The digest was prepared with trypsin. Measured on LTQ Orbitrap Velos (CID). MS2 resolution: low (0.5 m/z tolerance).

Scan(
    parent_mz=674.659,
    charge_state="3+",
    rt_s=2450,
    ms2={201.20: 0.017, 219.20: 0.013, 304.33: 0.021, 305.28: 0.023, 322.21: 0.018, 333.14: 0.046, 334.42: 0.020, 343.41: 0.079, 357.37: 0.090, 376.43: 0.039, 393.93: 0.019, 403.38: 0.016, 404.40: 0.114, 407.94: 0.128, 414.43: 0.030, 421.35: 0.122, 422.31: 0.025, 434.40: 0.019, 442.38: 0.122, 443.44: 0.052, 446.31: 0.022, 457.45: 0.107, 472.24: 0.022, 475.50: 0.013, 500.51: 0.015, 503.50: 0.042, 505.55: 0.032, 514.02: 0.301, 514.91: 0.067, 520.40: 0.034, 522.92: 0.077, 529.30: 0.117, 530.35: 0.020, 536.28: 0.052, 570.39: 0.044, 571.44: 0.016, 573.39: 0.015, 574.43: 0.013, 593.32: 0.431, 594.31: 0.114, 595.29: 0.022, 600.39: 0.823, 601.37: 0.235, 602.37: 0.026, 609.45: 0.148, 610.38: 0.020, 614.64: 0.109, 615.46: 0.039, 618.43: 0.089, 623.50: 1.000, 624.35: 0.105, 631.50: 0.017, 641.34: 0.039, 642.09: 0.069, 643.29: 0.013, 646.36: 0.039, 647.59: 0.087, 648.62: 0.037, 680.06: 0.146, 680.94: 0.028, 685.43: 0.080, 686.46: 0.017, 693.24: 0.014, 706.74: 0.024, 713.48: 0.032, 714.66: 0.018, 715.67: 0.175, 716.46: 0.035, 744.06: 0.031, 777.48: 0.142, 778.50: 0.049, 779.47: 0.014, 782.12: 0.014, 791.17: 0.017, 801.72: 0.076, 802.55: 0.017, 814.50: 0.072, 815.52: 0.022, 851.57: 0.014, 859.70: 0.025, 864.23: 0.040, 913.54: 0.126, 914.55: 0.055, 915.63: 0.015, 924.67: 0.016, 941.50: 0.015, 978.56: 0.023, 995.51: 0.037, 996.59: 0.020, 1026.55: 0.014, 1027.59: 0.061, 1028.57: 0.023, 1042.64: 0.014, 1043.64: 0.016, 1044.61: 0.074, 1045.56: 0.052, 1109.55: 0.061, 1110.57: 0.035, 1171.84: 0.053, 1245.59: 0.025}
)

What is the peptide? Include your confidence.
1. [+304.2054]-HQDEVNW[+31.9898]IAGDVM[+15.9949]R [0.90]

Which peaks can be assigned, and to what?
407.94: b_4++, 414.43: a_1+, 421.35: y_3+, 422.31: y_3+ iso1, 442.38: b_1+, 457.45: b_5++, 536.28: y_4+, 570.39: b_2+, 571.44: b_2+ iso1, 593.32: y_5+, 594.31: y_5+ iso1, 614.64: b_7-H2O++, 623.50: b_7++, 646.36: y_6-H2O+, 680.06: b_8++, 685.43: b_3+, 686.46: b_3+ iso1, 715.67: b_9++, 744.06: b_10++, 777.48: y_7+, 778.50: y_7+ iso1, 814.50: b_4+, 815.52: b_4+ iso1, 913.54: b_5+, 914.55: b_5+ iso1, 995.51: y_8+, 996.59: y_8+ iso1, 1027.59: b_6+, 1028.57: b_6+ iso1, 1109.55: y_9+, 1110.57: y_9+ iso1, 1245.59: b_7+

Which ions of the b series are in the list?
b1, b2, b3, b4, b5, b6, b7, b8, b9 and b10.

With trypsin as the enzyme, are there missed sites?
There are none.

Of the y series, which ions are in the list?
y3, y4, y5, y7, y8 and y9.

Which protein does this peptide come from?
Structural maintenance of chromosomes flexible hinge domain containing 1 (Smchd1, A0A8I6GAU4, Rattus norvegicus), residues 1140 to 1153.